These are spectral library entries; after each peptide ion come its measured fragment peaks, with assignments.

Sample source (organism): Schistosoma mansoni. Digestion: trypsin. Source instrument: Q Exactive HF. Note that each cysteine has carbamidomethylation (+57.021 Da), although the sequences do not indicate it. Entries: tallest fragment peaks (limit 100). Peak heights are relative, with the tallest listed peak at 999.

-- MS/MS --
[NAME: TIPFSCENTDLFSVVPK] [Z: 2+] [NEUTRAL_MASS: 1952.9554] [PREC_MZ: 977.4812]
Ion m/z & rel. int. & ion \\
136.076 & 46 &  \\
147.085 & 81 &  \\
147.113 & 115 & y1 \\
151.258 & 45 &  \\
165.128 & 59 &  \\
186.123 & 162 &  \\
187.144 & 382 & a2 \\
197.129 & 59 & b2-H2O \\
205.703 & 45 &  \\
208.752 & 47 &  \\
215.138 & 56 & b2 \\
217.133 & 367 & PF-CO internal \\
226.155 & 78 & y2-H2O \\
242.569 & 45 &  \\
244.165 & 999 & y2 \\
245.128 & 174 & PF internal \\
255.870 & 48 &  \\
286.579 & 47 &  \\
288.287 & 78 &  \\
303.387 & 243 &  \\
332.159 & 74 & PFS internal \\
343.234 & 124 & y3 \\
393.276 & 75 &  \\
529.333 & 62 & y5 \\
698.165 & 67 &  \\
819.962 & 65 &  \\
930.521 & 85 &  \\
951.347 & 123 &  \\
1064.436 & 130 &  \\
1102.602 & 117 &  \\
1119.603 & 89 & y10 \\
1173.651 & 159 &  \\
1175.665 & 90 &  \\
1245.008 & 84 &  \\
1248.645 & 94 & y11 \\
1495.710 & 252 & y13 \\
1570.023 & 198 &  \\
Certainty: confident, 99%

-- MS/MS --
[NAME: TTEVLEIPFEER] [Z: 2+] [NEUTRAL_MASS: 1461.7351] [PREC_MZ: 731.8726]
Ion m/z & rel. int. & ion \\
162.058 & 63 &  \\
175.107 & 64 & a2 \\
175.118 & 216 & y1 \\
183.076 & 57 &  \\
183.112 & 31 &  \\
185.092 & 230 & b2-H2O \\
187.107 & 246 &  \\
190.053 & 908 &  \\
197.128 & 63 &  \\
200.102 & 177 &  \\
200.139 & 29 &  \\
201.123 & 71 &  \\
202.082 & 48 &  \\
203.102 & 82 & b2 \\
214.154 & 34 &  \\
215.102 & 76 &  \\
215.138 & 38 &  \\
228.134 & 208 &  \\
229.117 & 51 &  \\
237.123 & 84 &  \\
239.114 & 47 &  \\
240.098 & 56 &  \\
241.081 & 24 &  \\
242.149 & 36 &  \\
243.134 & 31 &  \\
249.123 & 64 &  \\
257.124 & 92 &  \\
272.135 & 31 &  \\
286.139 & 73 &  \\
304.161 & 83 & y2 \\
305.079 & 690 &  \\
311.135 & 65 &  \\
312.155 & 46 & TEV-H2O internal \\
314.134 & 272 & b3-H2O \\
315.176 & 26 &  \\
325.186 & 86 &  \\
326.168 & 28 &  \\
328.160 & 160 &  \\
330.165 & 23 & TEV internal \\
332.143 & 173 & b3 \\
369.189 & 160 &  \\
376.152 & 337 &  \\
378.198 & 85 &  \\
386.214 & 504 &  \\
393.250 & 82 &  \\
403.218 & 34 & a4 \\
404.147 & 524 &  \\
413.202 & 82 & b4-H2O \\
423.197 & 58 &  \\
431.214 & 87 & b4 \\
436.217 & 66 &  \\
440.224 & 34 &  \\
457.250 & 553 &  \\
475.185 & 261 &  \\
491.281 & 26 &  \\
526.287 & 33 & b5-H2O \\
542.256 & 70 &  \\
555.216 & 71 &  \\
556.260 & 32 &  \\
567.299 & 57 &  \\
568.286 & 38 &  \\
585.309 & 466 &  \\
621.311 & 26 &  \\
632.309 & 30 &  \\
655.334 & 96 & b6-H2O \\
656.344 & 744 &  \\
660.300 & 108 & y5-NH3 \\
667.305 & 22 &  \\
677.322 & 997 & y5 \\
769.429 & 708 &  \\
790.407 & 515 & y6 \\
806.441 & 37 &  \\
844.387 & 116 &  \\
876.460 & 26 &  \\
884.456 & 338 &  \\
894.429 & 43 &  \\
901.440 & 108 & y7-H2O \\
919.446 & 728 & y7 \\
920.537 & 28 &  \\
948.648 & 23 &  \\
954.470 & 24 &  \\
971.487 & 479 &  \\
985.445 & 29 &  \\
1032.533 & 999 & y8 \\
1048.568 & 41 &  \\
1068.508 & 180 &  \\
1085.529 & 560 &  \\
1113.508 & 95 &  \\
1131.602 & 348 & y9 \\
1135.596 & 270 &  \\
1226.590 & 79 &  \\
1231.573 & 77 &  \\
1234.670 & 30 &  \\
1248.594 & 429 &  \\
1260.645 & 300 & y10 \\
1331.642 & 35 &  \\
1332.622 & 137 &  \\
1349.639 & 923 &  \\
1390.617 & 30 &  \\
1462.727 & 258 &  \\
Certainty: confident, 99%

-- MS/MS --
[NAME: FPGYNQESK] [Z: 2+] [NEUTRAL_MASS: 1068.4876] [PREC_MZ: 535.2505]
Ion m/z & rel. int. & ion \\
74.060 & 52 &  \\
79.847 & 10 &  \\
84.045 & 41 & Imm-E-H2O \\
84.081 & 129 & Imm-K-NH3 \\
86.097 & 67 &  \\
87.055 & 13 & Imm-N \\
100.735 & 15 &  \\
100.738 & 15 &  \\
100.743 & 22 &  \\
100.748 & 14 &  \\
110.071 & 24 &  \\
120.080 & 515 & Imm-F \\
127.086 & 68 & PG-CO internal \\
129.065 & 10 &  \\
129.102 & 161 & y1-H2O \\
130.086 & 66 & y1-NH3 \\
136.076 & 97 & Imm-Y \\
147.112 & 87 & y1 \\
155.081 & 124 & PG internal \\
170.560 & 12 &  \\
175.118 & 19 &  \\
181.060 & 11 &  \\
193.097 & 35 &  \\
199.173 & 55 &  \\
203.102 & 23 &  \\
216.097 & 85 &  \\
216.134 & 24 & y2-H2O \\
217.133 & 147 & a2 \\
222.969 & 11 &  \\
234.144 & 165 & y2 \\
235.107 & 11 &  \\
243.108 & 28 & NQ internal \\
245.095 & 17 &  \\
245.128 & 45 & b2 \\
278.112 & 10 & YN internal \\
284.159 & 16 &  \\
302.149 & 13 & b3 \\
310.175 & 12 &  \\
318.145 & 24 & PGY internal \\
327.128 & 12 &  \\
335.135 & 12 & GYN internal \\
337.114 & 13 &  \\
344.724 & 10 &  \\
345.177 & 41 & y3-H2O \\
352.161 & 13 &  \\
363.186 & 21 & y3 \\
372.150 & 21 & NQE internal \\
393.740 & 10 &  \\
403.044 & 12 &  \\
406.175 & 13 &  \\
429.178 & 12 &  \\
432.188 & 64 & PGYN internal \\
437.914 & 11 &  \\
465.213 & 12 & b4 \\
473.236 & 17 & y4-H2O \\
474.219 & 25 & y4-NH3 \\
490.264 & 44 &  \\
491.243 & 21 & y4 \\
526.193 & 13 &  \\
543.220 & 47 &  \\
544.550 & 12 &  \\
554.265 & 43 &  \\
560.247 & 50 & PGYNQ internal \\
561.303 & 58 &  \\
588.262 & 45 & y5-NH3 \\
592.235 & 37 &  \\
605.287 & 164 & y5 \\
624.267 & 14 &  \\
625.302 & 33 &  \\
672.262 & 29 &  \\
676.330 & 47 &  \\
689.289 & 89 & PGYNQE internal \\
741.332 & 18 &  \\
752.331 & 16 &  \\
768.346 & 160 & y6 \\
789.410 & 17 &  \\
791.354 & 19 &  \\
807.358 & 27 & y7-H2O \\
808.352 & 67 & y7-NH3 \\
825.370 & 999 & y7 \\
914.470 & 18 &  \\
922.425 & 495 & y8 \\
Certainty: confident, 99%